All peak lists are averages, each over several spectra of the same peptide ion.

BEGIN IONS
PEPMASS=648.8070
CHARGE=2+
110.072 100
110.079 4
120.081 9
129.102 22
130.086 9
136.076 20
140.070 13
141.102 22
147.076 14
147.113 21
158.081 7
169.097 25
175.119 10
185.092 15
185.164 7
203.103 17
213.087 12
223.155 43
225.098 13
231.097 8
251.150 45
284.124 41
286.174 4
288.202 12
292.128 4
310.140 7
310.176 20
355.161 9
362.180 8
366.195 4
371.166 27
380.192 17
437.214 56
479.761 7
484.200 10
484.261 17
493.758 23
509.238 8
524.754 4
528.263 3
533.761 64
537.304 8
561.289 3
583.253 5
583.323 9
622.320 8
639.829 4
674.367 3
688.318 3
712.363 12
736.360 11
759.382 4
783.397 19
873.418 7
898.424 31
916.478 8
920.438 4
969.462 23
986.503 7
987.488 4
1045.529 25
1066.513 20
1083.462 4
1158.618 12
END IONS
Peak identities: y1 +Q (147.08) | y3 +SH (371.17) | y5 +VI (583.32) | y6 +E (712.36) | y7 +A (783.40) | y8 +D (898.42) | y9 +A (969.46) | y10 +P (1066.51) | y10^2 (533.76) | b2 +ET (231.10) | y10-18^2 (524.75) | b2-18 (213.09) | b3-18 (310.14) | a2 (203.10) | internal PA-28 (141.10) | internal PA (169.10) | internal SH (225.10) | internal PAD (284.12) | internal PADA (355.16) | internal PADAE (484.20) | immonium H (110.07)
ID: ETPADAEVISHQ
Match confidence: 99%
Could also be: none in contention
PTMs: none
Calculated monoisotopic mass: 1295.5994 Da
Matched intensity: 48%
Bonds covered: 8 of 11
From protein: Proline--tRNA ligase (proS, P16659)
Protein positions: 13-24
Organism: Escherichia coli
Residues the ladder does not order: E1-T2, V8-I9, S10-H11

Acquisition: Sample source (organism): Escherichia coli. MS/MS fragmentation: HCD.